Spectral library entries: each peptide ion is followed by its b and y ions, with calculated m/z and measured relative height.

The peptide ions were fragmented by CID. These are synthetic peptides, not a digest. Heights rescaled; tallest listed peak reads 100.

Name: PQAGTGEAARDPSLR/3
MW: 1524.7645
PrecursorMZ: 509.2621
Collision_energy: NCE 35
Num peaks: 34
175.119 1 y(1)
188.121 1 y(3)++
226.119 15 b(2)
288.203 1 y(2)
294.161 1 y(5)++
297.156 5 b(3)
354.177 1 b(4)
372.212 1 y(6)++
375.235 1 y(3)
407.730 1 y(7)++
443.249 9 y(8)++
455.225 1 b(5)
470.236 2 b(10)++
472.288 64 y(4)
527.749 43 b(11)++
536.281 4 y(10)++
576.276 1 b(12)++
586.805 2 y(11)++
587.315 2 y(5)
615.315 21 y(12)++
619.792 1 b(13)++
641.289 4 b(7)
650.834 100 y(13)++
676.334 1 b(14)++
712.326 6 b(8)
714.863 14 y(14)++
743.416 1 y(6)
783.363 1 b(9)
814.453 1 y(7)
885.490 1 y(8)
939.464 1 b(10)
1014.533 1 y(9)
1054.491 1 b(11)
1238.576 1 b(13)

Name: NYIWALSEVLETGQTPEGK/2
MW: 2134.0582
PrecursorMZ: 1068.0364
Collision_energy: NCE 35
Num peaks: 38
333.177 1 y(3)
391.198 6 b(3)
430.230 70 y(4)
530.269 1 y(10)++
531.277 45 y(5)
577.277 5 b(4)
644.325 1 y(12)++
648.314 10 b(5)
659.336 9 y(6)
687.841 1 y(13)++
716.357 74 y(7)
744.383 15 y(14)++
761.398 19 b(6)
779.902 1 y(15)++
817.405 86 y(8)
848.430 8 b(7)
872.941 3 y(16)++
929.483 16 y(17)++
946.448 100 y(9)
977.473 13 b(8)
1059.532 59 y(10)
1076.541 36 b(9)
1158.600 36 y(11)
1189.625 53 b(10)
1287.643 22 y(12)
1318.668 52 b(11)
1374.675 40 y(13)
1419.715 51 b(12)
1476.737 4 b(13)
1487.759 14 y(14)
1558.796 13 y(15)
1604.796 37 b(14)
1705.843 81 b(15)
1744.875 10 y(16)
1802.896 1 b(16)
1857.959 1 y(17)
1931.938 8 b(17)
1988.960 2 b(18)

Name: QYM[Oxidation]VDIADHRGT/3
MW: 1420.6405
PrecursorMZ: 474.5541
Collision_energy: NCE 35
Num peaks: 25
177.087 1 y(2)
235.627 14 y(4)++
292.129 2 b(2)
293.141 7 y(5)++
328.659 20 y(6)++
333.188 2 y(3)
385.201 100 y(7)++
439.165 1 b(3)
442.715 100 y(8)++
470.247 7 y(4)
492.249 93 y(9)++
538.233 1 b(4)
545.237 1 b(9)++
565.767 30 y(10)++
585.274 13 y(5)
623.288 1 b(10)++
647.298 2 y(11)++
653.260 5 b(5)
656.311 7 y(6)
766.344 1 b(6)
769.395 1 y(7)
837.381 1 b(7)
884.422 1 y(8)
952.408 1 b(8)
983.490 1 y(9)

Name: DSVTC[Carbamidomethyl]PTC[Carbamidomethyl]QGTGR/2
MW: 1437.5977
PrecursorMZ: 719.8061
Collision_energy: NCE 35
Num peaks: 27
232.140 1 y(2)
302.135 3 b(3)
333.188 2 y(3)
390.177 9 y(7)++
390.210 9 y(4)
403.182 9 b(4)
438.703 2 y(8)++
518.268 19 y(5)
518.719 19 y(9)++
563.213 15 b(5)
569.242 32 y(10)++
618.777 16 y(11)++
660.266 2 b(6)
662.293 6 y(12)++
678.299 7 y(6)
761.313 2 b(7)
779.346 2 y(7)
876.399 100 y(8)
921.344 3 b(8)
1036.430 32 y(9)
1049.403 6 b(9)
1106.424 1 b(10)
1137.478 15 y(10)
1207.472 4 b(11)
1236.546 1 y(11)
1264.493 2 b(12)
1323.578 1 y(12)

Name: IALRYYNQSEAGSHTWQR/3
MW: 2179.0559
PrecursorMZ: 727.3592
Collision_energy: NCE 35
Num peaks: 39
245.132 6 y(3)++
298.213 12 b(3)
303.178 19 y(2)
309.192 6 b(5)++
364.185 29 y(5)++
407.701 14 y(6)++
436.212 35 y(7)++
447.745 9 b(7)++
454.314 27 b(4)
471.731 72 y(8)++
489.257 62 y(3)
511.775 12 b(8)++
536.252 15 y(9)++
555.291 32 b(9)++
579.768 13 y(10)++
590.305 100 y(4)
617.377 17 b(5)
619.812 25 b(10)++
655.330 16 b(11)++
780.440 37 b(6)
782.350 30 y(13)++
814.395 40 y(6)
863.882 18 y(14)++
871.417 84 y(7)
894.483 38 b(7)
939.450 24 b(16)++
942.454 86 y(8)
998.475 25 y(16)++
1022.542 28 b(8)
1071.497 28 y(9)
1109.574 19 b(9)
1158.529 23 y(10)
1238.616 38 b(10)
1286.587 1 y(11)
1309.654 17 b(11)
1366.675 14 b(12)
1400.630 1 y(12)
1453.707 13 b(13)
1726.757 1 y(14)

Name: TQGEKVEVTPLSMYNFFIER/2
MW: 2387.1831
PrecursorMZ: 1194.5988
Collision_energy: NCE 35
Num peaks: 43
416.178 3 b(4)
417.246 2 y(3)
535.280 1 b(10)++
544.273 3 b(5)
564.314 4 y(4)
635.338 1 b(12)++
643.341 12 b(6)
660.326 1 y(10)++
708.853 1 y(11)++
711.382 4 y(5)
772.384 7 b(7)
782.390 1 b(14)++
825.425 6 y(6)
839.411 1 b(15)++
871.452 19 b(8)
873.432 2 y(14)++
912.945 1 b(16)++
972.500 24 b(9)
986.480 1 b(17)++
987.014 14 y(16)++
988.489 8 y(7)
1043.022 2 b(18)++
1051.535 2 y(17)++
1069.552 1 b(10)
1080.046 15 y(18)++
1107.543 1 b(19)++
1119.529 10 y(8)
1144.075 1 y(19)++
1182.636 3 b(11)
1206.561 11 y(9)
1269.668 3 b(12)
1319.645 2 y(10)
1400.709 4 b(13)
1416.698 100 y(11)
1517.746 68 y(12)
1563.772 2 b(14)
1616.814 23 y(13)
1677.815 2 b(15)
1745.857 33 y(14)
1824.884 2 b(16)
1844.925 13 y(15)
1971.952 1 b(17)
1973.020 2 y(16)

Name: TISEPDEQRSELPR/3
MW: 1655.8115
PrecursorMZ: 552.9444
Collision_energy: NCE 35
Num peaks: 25
175.119 1 y(1)
215.139 8 b(2)
272.172 1 y(2)
302.171 1 b(3)
379.219 1 y(6)++
385.256 1 y(3)
431.214 2 b(4)
443.249 1 y(7)++
507.770 1 y(8)++
514.298 1 y(4)
528.751 1 b(9)++
565.283 1 y(9)++
572.267 1 b(10)++
601.330 1 y(5)
613.810 14 y(10)++
636.789 1 b(11)++
643.293 1 b(6)
678.331 4 y(11)++
693.331 1 b(12)++
721.847 100 y(12)++
741.857 1 b(13)++
757.432 1 y(6)
772.336 1 b(7)
778.389 1 y(13)++
885.490 1 y(7)

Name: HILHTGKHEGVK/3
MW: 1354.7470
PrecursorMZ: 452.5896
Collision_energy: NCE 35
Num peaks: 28
147.113 9 y(1)
152.105 1 y(3)++
246.181 5 y(2)
251.150 58 b(2)
285.156 6 y(5)++
301.674 12 b(5)++
303.203 39 y(3)
330.185 12 b(6)++
349.203 10 y(6)++
364.234 25 b(3)
394.232 62 b(7)++
428.238 90 y(8)++
432.245 71 y(4)
462.762 5 b(8)++
496.767 10 y(9)++
501.293 35 b(4)
527.283 10 b(9)++
553.309 100 y(10)++
569.304 45 y(5)
602.341 5 b(5)
605.328 81 b(11)++
609.851 75 y(11)++
659.362 1 b(6)
697.399 5 y(6)
754.421 16 y(7)
787.457 3 b(7)
855.468 7 y(8)
924.516 1 b(8)

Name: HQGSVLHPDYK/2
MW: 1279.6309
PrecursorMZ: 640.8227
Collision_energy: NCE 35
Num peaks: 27
255.127 1 b(5)++
266.125 21 b(2)
310.176 52 y(2)
323.146 2 b(3)
330.161 1 y(5)++
380.198 1 b(7)++
410.178 2 b(4)
425.203 4 y(3)
428.725 1 b(8)++
436.237 1 y(7)++
486.238 21 b(9)++
508.264 2 y(9)++
509.247 5 b(5)
522.256 82 y(4)
567.770 39 b(10)++
572.293 35 y(10)++
622.331 68 b(6)
659.315 14 y(5)
759.390 76 b(7)
772.399 12 y(6)
856.442 2 b(8)
871.467 5 y(7)
958.499 7 y(8)
971.469 75 b(9)
1015.521 100 y(9)
1134.533 3 b(10)
1143.579 14 y(10)

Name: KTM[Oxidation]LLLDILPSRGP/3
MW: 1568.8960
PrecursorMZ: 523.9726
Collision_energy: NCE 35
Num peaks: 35
173.092 1 y(2)
189.096 1 b(3)++
208.616 1 y(4)++
230.150 1 b(2)
257.143 23 y(5)++
302.180 1 b(5)++
313.685 6 y(6)++
329.193 1 y(3)
358.722 1 b(6)++
370.227 1 y(7)++
377.185 1 b(3)
416.225 7 y(4)
416.236 7 b(7)++
427.740 1 y(8)++
472.778 26 b(8)++
484.282 1 y(9)++
490.269 2 b(4)
513.278 100 y(5)
529.320 4 b(9)++
577.846 1 b(10)++
597.366 1 y(11)++
603.353 2 b(5)
621.362 1 b(11)++
626.362 6 y(6)
670.884 1 y(12)++
699.413 3 b(12)++
716.438 2 b(6)
721.408 1 y(13)++
727.924 3 b(13)++
739.446 1 y(7)
831.464 9 b(7)
854.473 1 y(8)
944.549 26 b(8)
967.557 1 y(9)
1057.633 7 b(9)

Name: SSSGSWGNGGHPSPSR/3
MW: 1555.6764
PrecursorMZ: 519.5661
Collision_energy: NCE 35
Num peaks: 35
175.071 5 b(2)
175.119 5 y(1)
180.106 1 y(3)++
262.103 2 b(3)
262.151 2 y(2)
272.148 5 y(5)++
319.125 1 b(4)
359.204 2 y(3)
369.188 1 y(7)++
397.699 5 y(8)++
406.157 5 b(5)
446.236 2 y(4)
454.720 5 y(9)++
483.231 45 y(10)++
507.705 100 b(11)++
543.289 6 y(5)
556.231 4 b(12)++
576.271 38 y(11)++
592.236 5 b(6)
619.787 19 y(12)++
648.274 40 b(14)++
648.297 40 y(13)++
649.258 6 b(7)
680.347 2 y(6)
691.790 68 b(15)++
691.813 68 y(14)++
735.329 2 y(15)++
737.369 1 y(7)
763.301 2 b(8)
794.390 2 y(8)
820.322 1 b(9)
877.344 1 b(10)
908.433 1 y(9)
965.455 1 y(10)
1014.402 1 b(11)

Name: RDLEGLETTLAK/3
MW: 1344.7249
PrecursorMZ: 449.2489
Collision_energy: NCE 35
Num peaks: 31
147.113 7 y(1)
166.121 1 y(3)++
193.113 1 b(3)++
218.150 10 y(2)
257.635 5 b(4)++
267.168 4 y(5)++
272.135 2 b(2)
286.145 6 b(5)++
331.234 23 y(3)
331.690 23 y(6)++
342.687 80 b(6)++
385.219 18 b(3)
388.232 13 y(7)++
407.209 79 b(7)++
416.742 25 y(8)++
432.282 33 y(4)
457.733 11 b(8)++
508.256 15 b(9)++
514.262 29 b(4)
533.329 61 y(5)
537.806 4 y(10)++
564.798 15 b(10)++
571.283 100 b(5)
595.319 7 y(11)++
600.317 44 b(11)++
662.372 83 y(6)
684.367 31 b(6)
775.456 2 y(7)
813.410 6 b(7)
832.477 2 y(8)
961.520 1 y(9)

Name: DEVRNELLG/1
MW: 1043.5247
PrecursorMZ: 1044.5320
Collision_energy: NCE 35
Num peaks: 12
302.207 1 y(3)
344.145 1 b(3)
431.250 1 y(4)
500.246 4 b(4)
545.293 1 y(5)
614.289 2 b(5)
701.394 2 y(6)
743.332 13 b(6)
800.462 100 y(7)
856.416 5 b(7)
929.505 59 y(8)
969.500 14 b(8)

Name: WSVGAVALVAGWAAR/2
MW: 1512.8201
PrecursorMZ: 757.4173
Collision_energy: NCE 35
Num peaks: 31
246.156 11 y(2)
274.119 5 b(2)
317.193 13 y(3)
373.187 4 b(3)
422.245 4 y(8)++
430.208 10 b(4)
501.246 13 b(5)
503.272 37 y(4)
507.298 7 y(10)++
560.294 100 y(5)
571.327 4 y(12)++
600.314 20 b(6)
620.862 15 y(13)++
631.331 87 y(6)
664.378 8 y(14)++
671.351 22 b(7)
730.399 84 y(7)
784.435 17 b(8)
843.484 48 y(8)
883.504 23 b(9)
914.521 77 y(9)
954.541 44 b(10)
1011.562 29 b(11)
1013.589 42 y(10)
1084.626 14 y(11)
1141.648 25 y(12)
1197.641 12 b(12)
1240.716 11 y(13)
1268.679 16 b(13)
1327.748 3 y(14)
1339.716 26 b(14)